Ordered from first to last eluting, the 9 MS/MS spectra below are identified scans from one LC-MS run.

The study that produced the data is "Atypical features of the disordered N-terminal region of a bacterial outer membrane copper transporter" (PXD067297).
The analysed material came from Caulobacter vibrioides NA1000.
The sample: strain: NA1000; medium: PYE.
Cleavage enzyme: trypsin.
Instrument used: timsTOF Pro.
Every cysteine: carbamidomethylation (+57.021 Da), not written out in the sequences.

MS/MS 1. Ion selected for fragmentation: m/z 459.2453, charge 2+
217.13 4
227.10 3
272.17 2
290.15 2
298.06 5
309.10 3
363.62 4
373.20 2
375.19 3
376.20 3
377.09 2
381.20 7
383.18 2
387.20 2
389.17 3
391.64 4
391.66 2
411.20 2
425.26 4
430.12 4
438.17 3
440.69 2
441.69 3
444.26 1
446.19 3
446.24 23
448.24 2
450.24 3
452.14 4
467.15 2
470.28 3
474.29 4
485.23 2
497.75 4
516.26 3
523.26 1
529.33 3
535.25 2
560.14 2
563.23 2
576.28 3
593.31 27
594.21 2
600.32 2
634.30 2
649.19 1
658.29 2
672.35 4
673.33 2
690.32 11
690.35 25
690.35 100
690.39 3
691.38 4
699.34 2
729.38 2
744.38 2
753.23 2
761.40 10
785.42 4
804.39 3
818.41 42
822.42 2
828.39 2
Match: VGAPFAAER (prob. 0.99)
Labelled peaks: [(375.19, "y3"), (381.20, "y7++"), (387.20, "APFA internal"), (446.24, "y4"), (450.24, "prec-H2O++"), (576.28, "y5-NH3"), (593.31, "y5"), (672.35, "y6-H2O"), (673.33, "y6-NH3"), (690.35, "y6"), (761.40, "y7"), (818.41, "y8")]

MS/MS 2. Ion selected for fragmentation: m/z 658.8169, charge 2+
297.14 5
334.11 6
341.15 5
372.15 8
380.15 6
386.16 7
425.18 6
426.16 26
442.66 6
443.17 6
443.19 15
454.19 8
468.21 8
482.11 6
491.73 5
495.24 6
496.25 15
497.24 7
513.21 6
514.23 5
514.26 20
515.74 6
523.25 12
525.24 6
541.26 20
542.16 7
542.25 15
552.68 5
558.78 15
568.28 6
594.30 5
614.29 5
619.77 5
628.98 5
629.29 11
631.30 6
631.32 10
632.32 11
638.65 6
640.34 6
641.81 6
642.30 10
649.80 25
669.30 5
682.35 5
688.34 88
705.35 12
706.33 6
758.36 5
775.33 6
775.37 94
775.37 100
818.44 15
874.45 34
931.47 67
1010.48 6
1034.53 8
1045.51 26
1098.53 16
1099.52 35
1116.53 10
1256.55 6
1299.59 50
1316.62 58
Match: AEANGVSGPMLDR (prob. 0.99)
Labelled peaks: [(372.15, "EANG internal"), (425.18, "b5-H2O"), (426.16, "b5-NH3"), (443.19, "b5"), (514.26, "y10-H2O++"), (523.25, "y10++"), (525.24, "b6-NH3"), (542.25, "b6"), (558.78, "y11++"), (614.29, "y5-NH3"), (629.29, "b7"), (631.32, "y5"), (649.80, "prec-H2O++"), (688.34, "y6"), (758.36, "y7-NH3"), (775.37, "y7"), (874.45, "y8"), (931.47, "y9"), (1010.48, "b11-NH3"), (1045.51, "y10"), (1098.53, "y11-H2O"), (1099.52, "y11-NH3"), (1116.53, "y11"), (1316.62, "prec")]

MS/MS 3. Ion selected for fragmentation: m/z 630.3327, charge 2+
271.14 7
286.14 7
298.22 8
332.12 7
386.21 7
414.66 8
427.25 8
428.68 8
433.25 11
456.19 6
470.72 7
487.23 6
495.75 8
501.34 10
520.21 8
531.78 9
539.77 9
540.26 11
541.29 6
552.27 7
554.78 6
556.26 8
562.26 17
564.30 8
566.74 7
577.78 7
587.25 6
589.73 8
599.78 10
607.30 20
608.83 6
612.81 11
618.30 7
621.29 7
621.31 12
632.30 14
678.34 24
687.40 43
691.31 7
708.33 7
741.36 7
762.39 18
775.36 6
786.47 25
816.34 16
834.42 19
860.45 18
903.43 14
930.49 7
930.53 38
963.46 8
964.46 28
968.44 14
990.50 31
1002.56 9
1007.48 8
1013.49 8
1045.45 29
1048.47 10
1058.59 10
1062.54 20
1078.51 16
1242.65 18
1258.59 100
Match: NSGAGSVGELLQK (prob. 0.90)
Labelled peaks: [(456.19, "b6-H2O"), (501.34, "y4"), (687.40, "y6"), (786.47, "y7"), (930.53, "y9"), (1058.59, "y11")]

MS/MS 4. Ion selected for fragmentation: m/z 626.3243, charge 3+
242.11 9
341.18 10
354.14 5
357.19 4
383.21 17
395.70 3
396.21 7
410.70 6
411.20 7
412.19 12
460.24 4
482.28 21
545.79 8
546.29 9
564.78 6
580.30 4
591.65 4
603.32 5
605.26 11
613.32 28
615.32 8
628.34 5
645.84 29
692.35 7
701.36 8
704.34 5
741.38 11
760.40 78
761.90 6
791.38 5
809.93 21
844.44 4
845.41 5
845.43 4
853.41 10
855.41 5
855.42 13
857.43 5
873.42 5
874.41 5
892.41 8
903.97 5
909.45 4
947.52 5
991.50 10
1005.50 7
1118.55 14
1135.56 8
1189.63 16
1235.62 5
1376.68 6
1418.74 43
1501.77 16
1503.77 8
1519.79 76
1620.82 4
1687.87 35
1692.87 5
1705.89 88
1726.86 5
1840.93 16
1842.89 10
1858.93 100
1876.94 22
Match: QGADLHVSTINQMVAHR (prob. 0.90)
Labelled peaks: [(354.14, "b4-H2O"), (383.21, "y3"), (395.70, "b8-H2O++"), (482.28, "y4"), (605.26, "b6-NH3"), (613.32, "y5"), (628.34, "y11++"), (704.34, "b7-NH3"), (741.38, "y6"), (791.38, "b8-NH3"), (855.42, "y7"), (892.41, "b9-NH3"), (909.45, "b9"), (1005.50, "b10-NH3"), (1118.55, "b11-H2O"), (1620.82, "y14"), (1876.94, "prec")]
Probable co-eluting peptide: ATSVTQTVVAERPFTDR (3+, m/z 626.66): b5 460.24, y10 1189.63, y12 1418.74, y13 1519.79, y15 1705.89

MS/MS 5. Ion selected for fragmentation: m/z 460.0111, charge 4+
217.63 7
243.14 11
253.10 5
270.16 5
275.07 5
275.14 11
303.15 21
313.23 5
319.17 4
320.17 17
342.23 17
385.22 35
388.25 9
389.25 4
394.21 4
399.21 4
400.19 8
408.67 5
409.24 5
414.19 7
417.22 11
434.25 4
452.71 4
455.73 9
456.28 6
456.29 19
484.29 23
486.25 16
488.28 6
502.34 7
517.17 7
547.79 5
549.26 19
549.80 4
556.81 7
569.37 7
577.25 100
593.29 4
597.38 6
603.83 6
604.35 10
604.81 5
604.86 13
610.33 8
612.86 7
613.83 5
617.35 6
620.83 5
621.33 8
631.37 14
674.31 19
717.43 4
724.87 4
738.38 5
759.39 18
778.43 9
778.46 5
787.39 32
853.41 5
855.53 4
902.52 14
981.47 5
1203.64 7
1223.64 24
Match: LRDVLQLRPDQDGALK (prob. 0.90)
Labelled peaks: [(385.22, "b3"), (388.25, "y4"), (456.29, "a4"), (484.29, "b4"), (556.81, "y10++"), (597.38, "b5"), (620.83, "y11++"), (1223.64, "y11-NH3")]

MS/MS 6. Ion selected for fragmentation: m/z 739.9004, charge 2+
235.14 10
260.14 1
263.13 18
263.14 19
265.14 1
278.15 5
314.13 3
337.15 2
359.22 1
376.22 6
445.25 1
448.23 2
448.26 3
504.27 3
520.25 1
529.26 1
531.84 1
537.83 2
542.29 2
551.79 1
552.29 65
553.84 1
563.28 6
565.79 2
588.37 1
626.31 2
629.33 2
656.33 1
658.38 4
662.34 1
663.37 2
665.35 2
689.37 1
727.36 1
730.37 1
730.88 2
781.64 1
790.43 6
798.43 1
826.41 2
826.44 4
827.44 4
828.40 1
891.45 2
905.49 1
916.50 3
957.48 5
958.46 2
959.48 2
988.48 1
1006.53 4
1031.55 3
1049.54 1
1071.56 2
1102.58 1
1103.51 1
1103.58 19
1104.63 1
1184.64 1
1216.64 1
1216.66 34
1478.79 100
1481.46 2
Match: YVIPTDKVDAVMK (prob. 0.99)
Labelled peaks: [(235.14, "a2"), (263.14, "b2"), (278.15, "y2"), (376.22, "b3"), (448.26, "y4"), (551.79, "b10++"), (552.29, "y10++"), (563.28, "y5"), (656.33, "PTDKVD internal"), (658.38, "y12++"), (662.34, "y6"), (790.43, "y7"), (905.49, "y8"), (916.50, "b8"), (1006.53, "y9"), (1031.55, "b9"), (1102.58, "b10"), (1103.58, "y10"), (1184.64, "b11-NH3"), (1216.66, "y11"), (1478.79, "prec")]

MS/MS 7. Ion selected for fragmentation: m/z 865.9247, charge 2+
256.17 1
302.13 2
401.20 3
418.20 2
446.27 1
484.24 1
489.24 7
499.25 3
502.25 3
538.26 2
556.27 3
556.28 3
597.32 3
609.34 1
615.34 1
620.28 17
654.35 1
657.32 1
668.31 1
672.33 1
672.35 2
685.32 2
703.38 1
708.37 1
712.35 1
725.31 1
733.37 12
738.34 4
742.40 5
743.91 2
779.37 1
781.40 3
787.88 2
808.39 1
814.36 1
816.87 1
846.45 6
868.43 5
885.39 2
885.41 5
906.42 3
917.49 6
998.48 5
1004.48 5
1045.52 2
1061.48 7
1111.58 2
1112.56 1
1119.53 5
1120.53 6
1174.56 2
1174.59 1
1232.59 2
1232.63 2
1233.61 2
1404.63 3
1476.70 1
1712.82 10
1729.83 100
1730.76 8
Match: VGVAGDGEEALIMANER (prob. 0.99)
Labelled peaks: [(256.17, "b3"), (418.20, "y3"), (489.24, "y4"), (499.25, "b6"), (538.26, "b7-H2O"), (556.27, "b7"), (620.28, "y5"), (657.32, "a8"), (685.32, "b8"), (733.37, "y6"), (738.34, "y14++"), (779.37, "y15-NH3++"), (787.88, "y15++"), (814.36, "b9"), (846.45, "y7"), (885.39, "b10"), (917.49, "y8"), (998.48, "b11"), (1232.59, "y11"), (1404.63, "y13")]

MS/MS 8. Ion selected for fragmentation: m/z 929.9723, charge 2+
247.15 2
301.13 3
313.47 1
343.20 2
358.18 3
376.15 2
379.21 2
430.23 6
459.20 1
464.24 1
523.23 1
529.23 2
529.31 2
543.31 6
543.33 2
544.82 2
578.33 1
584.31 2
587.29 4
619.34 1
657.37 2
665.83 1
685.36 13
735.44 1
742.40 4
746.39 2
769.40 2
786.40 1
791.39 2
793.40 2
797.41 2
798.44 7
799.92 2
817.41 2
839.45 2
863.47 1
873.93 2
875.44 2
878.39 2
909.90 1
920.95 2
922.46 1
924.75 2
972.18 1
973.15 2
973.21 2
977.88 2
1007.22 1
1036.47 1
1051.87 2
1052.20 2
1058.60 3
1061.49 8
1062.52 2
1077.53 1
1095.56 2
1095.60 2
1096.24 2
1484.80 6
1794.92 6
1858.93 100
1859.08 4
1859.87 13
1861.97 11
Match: IM(ox)DPLVIGEEHYTVAR (prob. 0.90)
Labelled peaks: [(376.15, "b3"), (685.36, "b6"), (742.40, "y13++"), (746.39, "y6"), (791.39, "y14-NH3++"), (798.44, "b7"), (799.92, "y14++"), (875.44, "y7"), (1061.49, "y9"), (1858.93, "prec")]

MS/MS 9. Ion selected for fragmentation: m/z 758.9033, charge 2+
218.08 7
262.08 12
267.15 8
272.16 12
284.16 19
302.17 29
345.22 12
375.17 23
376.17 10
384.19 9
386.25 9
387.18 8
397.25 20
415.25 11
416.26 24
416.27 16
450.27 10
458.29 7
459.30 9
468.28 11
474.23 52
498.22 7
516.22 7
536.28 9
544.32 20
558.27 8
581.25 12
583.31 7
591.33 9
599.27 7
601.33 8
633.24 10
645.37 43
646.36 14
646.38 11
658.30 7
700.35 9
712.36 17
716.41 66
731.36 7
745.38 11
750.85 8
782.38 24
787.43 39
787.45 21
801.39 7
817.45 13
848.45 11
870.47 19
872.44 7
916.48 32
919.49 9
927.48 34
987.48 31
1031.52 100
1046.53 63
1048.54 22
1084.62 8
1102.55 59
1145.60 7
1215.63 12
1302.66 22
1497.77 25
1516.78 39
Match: TLSLADEAATQALGR (prob. 0.99)
Labelled peaks: [(272.16, "SLA internal"), (284.16, "b3-H2O"), (302.17, "b3"), (345.22, "y3"), (397.25, "b4-H2O"), (415.25, "b4"), (416.26, "y4"), (468.28, "b5-H2O"), (544.32, "y5"), (583.31, "b6-H2O"), (601.33, "b6"), (645.37, "y6"), (712.36, "b7-H2O"), (716.41, "y7"), (787.45, "y8"), (801.39, "b8"), (872.44, "b9"), (916.48, "y9"), (1031.52, "y10"), (1102.55, "y11"), (1215.63, "y12"), (1302.66, "y13")]